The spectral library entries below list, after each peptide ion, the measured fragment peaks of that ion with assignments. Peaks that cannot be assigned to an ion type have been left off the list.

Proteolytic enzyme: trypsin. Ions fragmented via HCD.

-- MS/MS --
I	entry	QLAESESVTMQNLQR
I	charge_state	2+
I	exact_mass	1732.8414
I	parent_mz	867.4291
175.119|23 y1
185.129|4 int(LA)
199.071|11 int(ES-H2O)
201.087|31 int(AE)
214.155|69 a2
217.082|8 int(ES)
224.140|22 b2-H2O
225.124|13 b2-NH3
242.150|35 b2
270.109|6 int(AES-H2O)
286.104|8 int(SES-H2O)
286.152|5 y2-NH3
288.119|9 int(AES)
295.177|15 b3-H2O
296.160|30 b3-NH3
303.178|18 y2
304.115|5 int(SES)
313.188|29 b3
416.263|9 y3
424.220|14 b4-H2O
425.203|22 b4-NH3
442.228|9 b4
511.253|7 b5-H2O
512.239|9 b5-NH3
513.279|8 y4-NH3
530.305|26 y4
658.368|28 y5
727.327|7 b7-H2O
789.404|33 y6
858.423|69 precursor-H2O++
873.430|7 y7-NH3
890.452|100 y7
989.522|40 y8
1059.534|5 y9-NH3
1076.552|81 y9
1187.585|5 y10-H2O
1205.595|38 y10
1274.620|8 y11-H2O
1275.607|7 y11-NH3
1292.627|86 y11
1403.664|7 y12-H2O
1404.660|8 y12-H2O iso1
1421.671|46 y12
1492.705|73 y13
Conf.: 99%

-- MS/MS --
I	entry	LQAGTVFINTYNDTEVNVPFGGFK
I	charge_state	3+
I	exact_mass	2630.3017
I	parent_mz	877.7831
201.124|7 int(TV)
214.118|4 int(VN)
217.135|7 int(PF-CO)
225.124|5 b2-NH3
228.134|8 int(IN)
240.135|4 int(GTV-H2O)
242.150|20 b2
245.129|4 int(PF)
258.146|4 int(GTV)
262.119|5 int(FGG)
294.182|5 y2
311.172|7 int(NVP)
313.189|5 b3
359.172|9 int(PFGG)
408.226|18 y4
444.210|6 int(TEVN)
506.240|5 int(PFGGF)
552.316|5 b6-H2O
555.299|6 y5
652.346|100 y6
751.415|6 y7
865.460|21 y8
964.529|19 y9
1093.578|10 y10
1309.644|4 y12
1423.685|11 y13
Conf.: 90%